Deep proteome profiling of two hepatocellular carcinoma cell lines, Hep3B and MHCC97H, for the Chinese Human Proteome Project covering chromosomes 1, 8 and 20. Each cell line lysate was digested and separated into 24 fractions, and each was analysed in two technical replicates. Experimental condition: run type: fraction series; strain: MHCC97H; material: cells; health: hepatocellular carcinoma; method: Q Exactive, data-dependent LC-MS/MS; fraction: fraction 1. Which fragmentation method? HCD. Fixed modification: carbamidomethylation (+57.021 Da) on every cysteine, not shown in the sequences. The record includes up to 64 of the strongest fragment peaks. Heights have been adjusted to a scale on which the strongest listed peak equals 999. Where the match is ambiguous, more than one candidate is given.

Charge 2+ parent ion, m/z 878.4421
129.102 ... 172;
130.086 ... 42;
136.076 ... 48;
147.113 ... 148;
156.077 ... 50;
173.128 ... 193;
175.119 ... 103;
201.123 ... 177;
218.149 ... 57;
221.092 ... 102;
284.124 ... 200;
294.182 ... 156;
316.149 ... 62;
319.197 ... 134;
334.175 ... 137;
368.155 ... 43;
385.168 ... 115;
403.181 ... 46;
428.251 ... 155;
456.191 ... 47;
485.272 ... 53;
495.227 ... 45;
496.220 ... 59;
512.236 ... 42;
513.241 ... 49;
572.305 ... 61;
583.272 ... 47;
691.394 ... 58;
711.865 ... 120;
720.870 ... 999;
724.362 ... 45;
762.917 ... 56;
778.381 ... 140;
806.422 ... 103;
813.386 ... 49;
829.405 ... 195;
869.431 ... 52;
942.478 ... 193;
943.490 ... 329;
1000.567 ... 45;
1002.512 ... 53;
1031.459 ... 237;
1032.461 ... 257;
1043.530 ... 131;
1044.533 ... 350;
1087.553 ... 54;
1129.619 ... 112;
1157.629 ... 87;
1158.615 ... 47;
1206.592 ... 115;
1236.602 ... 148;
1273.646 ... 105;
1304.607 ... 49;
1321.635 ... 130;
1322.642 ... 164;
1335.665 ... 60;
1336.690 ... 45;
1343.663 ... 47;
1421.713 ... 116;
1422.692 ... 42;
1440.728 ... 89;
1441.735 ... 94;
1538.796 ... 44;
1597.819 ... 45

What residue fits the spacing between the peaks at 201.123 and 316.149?
The gap comes to 115.026. The residue that fits is aspartate (D), residue mass 115.027.

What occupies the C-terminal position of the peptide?
Residue: lysine (K).

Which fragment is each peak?
147.113 is y1 | 218.149 is y2 | 319.197 is y3 | 691.394 is y7 | 806.422 is y8 | 943.490 is y9 | 1044.533 is y10 | 1157.629 is y11 | 1343.663 is y13 | 1440.728 is y14 | 720.870 is y14^2+ | 778.381 is y15^2+ | 201.123 is b2 | 316.149 is b3 | 813.386 is b8 | 129.102 is y1-18 | 130.086 is y1-17 | 711.865 is y14-18^2+ | 173.128 is a2 | 869.431 is precursor-18^2+ | 284.124 is int. DPA | 1441.735 is y14 13C

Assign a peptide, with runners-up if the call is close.
SLDPADLTHDTTGLTAK
Conf.: 99%

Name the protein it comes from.
Neudesin (NENF, Q9UMX5), residues 104 to 120.